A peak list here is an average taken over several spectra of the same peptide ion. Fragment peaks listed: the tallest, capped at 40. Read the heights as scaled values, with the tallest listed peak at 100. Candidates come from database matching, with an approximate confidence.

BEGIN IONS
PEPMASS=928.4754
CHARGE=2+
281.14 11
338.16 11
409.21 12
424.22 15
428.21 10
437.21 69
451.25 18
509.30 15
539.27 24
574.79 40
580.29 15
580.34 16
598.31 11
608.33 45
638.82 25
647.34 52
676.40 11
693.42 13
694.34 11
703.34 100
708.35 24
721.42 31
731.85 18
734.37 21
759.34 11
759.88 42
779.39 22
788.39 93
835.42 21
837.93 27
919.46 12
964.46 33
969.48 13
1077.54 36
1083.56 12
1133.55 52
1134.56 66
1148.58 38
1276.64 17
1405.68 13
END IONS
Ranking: {"HDALPISTELAQELGVY": "very high"}
PTMs: none
Formula: C83H130N20O28
Matched intensity: 71%
Cleavages seen: 12 of 16
Ions assigned: {"y2+": 281.14, "y3+": 338.16, "b8-H2O++": 409.21, "QELG internal": 428.21, "b4+": 437.21, "y4+": 451.25, "b10++": 539.27, "b11++": 574.79, "y5+": 580.29, "b12++": 638.82, "b6+": 647.34, "b13-H2O++": 694.34, "b13++": 703.34, "y6+": 708.35, "b7+": 734.37, "b14++": 759.88, "y7+": 779.39, "b15++": 788.39, "b8+": 835.42, "b16++": 837.93, "prec-H2O++": 919.46, "b9+": 964.46, "b10+": 1077.54, "b11+": 1148.58, "b12+": 1276.64, "b13+": 1405.68}

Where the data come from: Source organism: Zea mays. Fragmentation technique: CID.